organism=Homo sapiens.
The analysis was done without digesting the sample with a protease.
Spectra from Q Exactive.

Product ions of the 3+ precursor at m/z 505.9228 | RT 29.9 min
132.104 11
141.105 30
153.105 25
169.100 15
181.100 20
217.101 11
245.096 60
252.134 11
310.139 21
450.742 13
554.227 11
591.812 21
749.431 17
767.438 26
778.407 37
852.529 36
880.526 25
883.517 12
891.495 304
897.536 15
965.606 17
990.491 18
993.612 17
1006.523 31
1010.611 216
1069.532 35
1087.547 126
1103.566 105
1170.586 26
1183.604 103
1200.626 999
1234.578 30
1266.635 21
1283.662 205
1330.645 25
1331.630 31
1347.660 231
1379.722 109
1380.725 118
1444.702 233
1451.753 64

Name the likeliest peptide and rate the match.
APM(ox)PPDHFYRRL
Confidence: 0.99

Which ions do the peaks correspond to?
132.104 y1, 141.105 a2, 169.100 b2, 217.101 PM(ox)-28 internal, 245.096 PM(ox) internal, 252.134 b3-64, 310.139 PPD internal, 554.227 PM(ox)PPD internal, 591.812 y9-18^2, 891.495 y6, 1006.523 y7, 1103.566 y8, 1183.604 y9-17, 1200.626 y9, 1283.662 y10-64, 1330.645 y10-17, 1347.660 y10, 1380.725 y11-64, 1444.702 y11